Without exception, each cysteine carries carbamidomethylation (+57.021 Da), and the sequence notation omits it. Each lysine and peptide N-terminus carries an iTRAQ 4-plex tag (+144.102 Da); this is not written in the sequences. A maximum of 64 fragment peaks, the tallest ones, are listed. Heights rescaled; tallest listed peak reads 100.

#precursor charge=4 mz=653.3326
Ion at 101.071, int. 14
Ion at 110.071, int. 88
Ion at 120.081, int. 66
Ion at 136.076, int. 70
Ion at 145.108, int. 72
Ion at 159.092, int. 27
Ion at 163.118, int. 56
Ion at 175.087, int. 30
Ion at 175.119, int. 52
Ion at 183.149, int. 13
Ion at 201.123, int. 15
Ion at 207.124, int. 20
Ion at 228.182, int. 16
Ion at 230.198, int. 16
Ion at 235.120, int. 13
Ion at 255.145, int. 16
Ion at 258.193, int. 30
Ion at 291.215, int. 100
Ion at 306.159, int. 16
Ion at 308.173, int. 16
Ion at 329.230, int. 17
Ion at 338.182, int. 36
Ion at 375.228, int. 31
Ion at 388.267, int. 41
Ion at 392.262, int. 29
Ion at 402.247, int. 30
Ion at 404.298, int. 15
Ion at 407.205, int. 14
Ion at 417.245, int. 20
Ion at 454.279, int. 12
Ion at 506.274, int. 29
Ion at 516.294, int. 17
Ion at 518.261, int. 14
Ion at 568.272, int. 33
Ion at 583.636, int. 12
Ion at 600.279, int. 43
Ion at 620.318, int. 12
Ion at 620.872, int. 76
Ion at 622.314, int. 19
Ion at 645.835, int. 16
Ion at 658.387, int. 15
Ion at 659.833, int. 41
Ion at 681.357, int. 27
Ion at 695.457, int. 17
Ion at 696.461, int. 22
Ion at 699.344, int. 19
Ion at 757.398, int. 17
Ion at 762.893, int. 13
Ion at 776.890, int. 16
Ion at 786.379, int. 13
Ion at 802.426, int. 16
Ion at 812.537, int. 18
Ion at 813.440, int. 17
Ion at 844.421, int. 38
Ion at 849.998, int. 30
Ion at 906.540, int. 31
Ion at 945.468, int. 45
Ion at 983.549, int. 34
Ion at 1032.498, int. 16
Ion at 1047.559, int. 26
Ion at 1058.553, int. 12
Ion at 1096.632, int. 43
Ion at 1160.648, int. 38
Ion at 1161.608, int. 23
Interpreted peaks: 110.071 (imm(H)), 136.076 (imm(Y)), 145.108 (intact tag), 175.119 (y1), 308.173 (b1), 338.182 (y2), 518.261 (b10^3), 568.272 (y4), 600.279 (b3), 620.318 (internal SMEK), 659.833 (b8^2), 681.357 (y5), 699.344 (b4), 776.890 (b10^2), 786.379 (b5), 844.421 (y6), 945.468 (y7), 1058.553 (y8)
Call: YYEVSMEKPHLTYLTEYR - almost certain, 99%
PTMs: only the fixed ones; Molecular formula: C115[13C]6H180N26[15N]2O34S; Calculated mass: 2609.3079 Da; Mass error: -2.5 ppm; Share of listed intensity explained: 35%; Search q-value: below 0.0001; Protein match: Coronin-2A (Coro2a, Q8C0P5); Residues: 297-314; Measured neutral mass: 2609.301 Da

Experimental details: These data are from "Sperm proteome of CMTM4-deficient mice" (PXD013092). The material is from Mus musculus. Sample details: material: sperm; itraq mix: Cmtm4 knockout and wild type. For digestion, trypsin was used. Spectra were acquired on Q Exactive.